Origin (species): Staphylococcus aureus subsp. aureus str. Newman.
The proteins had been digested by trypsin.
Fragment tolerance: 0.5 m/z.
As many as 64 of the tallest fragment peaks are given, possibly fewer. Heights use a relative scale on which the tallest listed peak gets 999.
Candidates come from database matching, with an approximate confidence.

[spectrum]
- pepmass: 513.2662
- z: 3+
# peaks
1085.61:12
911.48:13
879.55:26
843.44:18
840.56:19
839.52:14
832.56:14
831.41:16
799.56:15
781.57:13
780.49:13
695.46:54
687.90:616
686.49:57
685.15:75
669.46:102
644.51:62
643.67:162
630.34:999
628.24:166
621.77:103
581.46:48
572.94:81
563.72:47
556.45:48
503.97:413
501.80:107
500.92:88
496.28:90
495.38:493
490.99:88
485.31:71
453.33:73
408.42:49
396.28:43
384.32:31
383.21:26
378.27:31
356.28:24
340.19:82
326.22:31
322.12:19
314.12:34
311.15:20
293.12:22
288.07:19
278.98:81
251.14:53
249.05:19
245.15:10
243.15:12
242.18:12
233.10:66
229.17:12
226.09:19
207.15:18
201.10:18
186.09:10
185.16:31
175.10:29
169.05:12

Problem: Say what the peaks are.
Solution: 340.19: y3, 453.33: y4, 581.46: y5, 695.46: y6, 879.55: y8, 572.94: y10(2+), 630.34: y11(2+), 687.90: y12(2+), 843.44: b7, 628.24: b11(2+), 251.14: a2, 621.77: y11-H2O(2+) or y11-NH3(2+)

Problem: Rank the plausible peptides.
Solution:
* YDDEK[Label:13C(6)15N(2)]ALNQLGQK[Label:13C(6)15N(2)] | high

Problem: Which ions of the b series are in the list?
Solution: b7 and b11.